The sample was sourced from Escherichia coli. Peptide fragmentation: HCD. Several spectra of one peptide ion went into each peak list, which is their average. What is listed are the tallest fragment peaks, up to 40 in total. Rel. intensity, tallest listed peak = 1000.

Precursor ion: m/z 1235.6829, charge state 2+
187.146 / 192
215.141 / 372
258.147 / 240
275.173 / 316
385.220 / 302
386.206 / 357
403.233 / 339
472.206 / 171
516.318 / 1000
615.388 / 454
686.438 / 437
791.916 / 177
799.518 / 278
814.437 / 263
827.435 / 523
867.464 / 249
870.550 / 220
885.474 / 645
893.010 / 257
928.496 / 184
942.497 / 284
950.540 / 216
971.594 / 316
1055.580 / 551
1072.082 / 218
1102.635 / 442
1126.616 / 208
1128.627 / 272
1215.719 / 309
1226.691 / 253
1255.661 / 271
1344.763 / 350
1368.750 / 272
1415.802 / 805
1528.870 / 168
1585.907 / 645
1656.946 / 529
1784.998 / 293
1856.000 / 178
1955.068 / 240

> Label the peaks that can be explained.
516.318 y4 | 1415.802 y13 | 885.474 b9 | 1585.907 y15 | 1055.580 b11 | 1656.946 y16 | 827.435 b17-H2O++ | 615.388 y5 | 1102.635 y10 | 215.141 b2 | 386.206 y3-NH3 | 1344.763 y12 | 403.233 y3 | 275.173 y2 | 971.594 y9 | 1215.719 y11 | 385.220 y3-H2O | 942.497 b10 | 1368.750 b14 | 1128.627 y22++ | 1255.661 b13 | 814.437 b8 | 1226.691 precursor-H2O++ | 867.464 b9-H2O | 258.147 y2-NH3 | 1955.068 b20 | 870.550 y8 | 1072.082 y21++ | 950.540 y18++ | 1126.616 b12 | 187.146 a2 | 928.496 b19++ | 1856.000 b19 | 791.916 b16-H2O++

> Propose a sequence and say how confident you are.
TLLGADDKAGIAEIMTALAVLQQK
ID confidence: secure, 99%
Other candidates: none close

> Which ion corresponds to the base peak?
Peak m/z 516.318 -> y4: the last 4 residues (LQQK), charge 1+.

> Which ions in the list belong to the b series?
b2, b8, b9, b10, b11, b12, b13, b14, b19 and b20.

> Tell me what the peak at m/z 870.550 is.
The signal at m/z 870.550 corresponds to y8, namely the last 8 residues (ALAVLQQK), charge 1+.

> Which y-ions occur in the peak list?
y2, y3, y4, y5, y8, y9, y10, y11, y12, y13, y15, y16, y18, y21 and y22.